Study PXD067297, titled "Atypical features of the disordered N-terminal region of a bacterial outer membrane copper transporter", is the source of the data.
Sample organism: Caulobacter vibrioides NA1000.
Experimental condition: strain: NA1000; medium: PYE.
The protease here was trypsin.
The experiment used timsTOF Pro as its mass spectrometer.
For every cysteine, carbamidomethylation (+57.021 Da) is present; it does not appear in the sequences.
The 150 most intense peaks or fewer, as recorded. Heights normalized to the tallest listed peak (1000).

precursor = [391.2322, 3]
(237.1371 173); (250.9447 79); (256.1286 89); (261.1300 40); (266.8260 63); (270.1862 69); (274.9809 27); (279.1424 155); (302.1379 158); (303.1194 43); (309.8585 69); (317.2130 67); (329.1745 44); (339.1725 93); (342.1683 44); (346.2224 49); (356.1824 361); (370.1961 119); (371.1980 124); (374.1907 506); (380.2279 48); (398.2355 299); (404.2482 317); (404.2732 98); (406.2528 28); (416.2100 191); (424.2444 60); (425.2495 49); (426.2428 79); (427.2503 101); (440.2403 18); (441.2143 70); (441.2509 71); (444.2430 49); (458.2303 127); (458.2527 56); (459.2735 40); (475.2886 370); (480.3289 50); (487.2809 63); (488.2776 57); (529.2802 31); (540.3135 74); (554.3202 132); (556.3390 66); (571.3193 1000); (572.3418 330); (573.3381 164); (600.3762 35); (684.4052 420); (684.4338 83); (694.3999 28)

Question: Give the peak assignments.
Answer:
317.2130	y3
404.2482	y4
475.2886	y5
572.3418	y6
237.1371	b2
374.1907	b3
487.2809	b4
458.2527	y5-NH3
554.3202	y6-H2O
459.2735	y9-H2O(2+)
356.1824	b3-H2O
256.1286	int. PAS

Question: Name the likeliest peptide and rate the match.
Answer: VHHLLPASGLK
Match confidence: 90%
Could also be: none close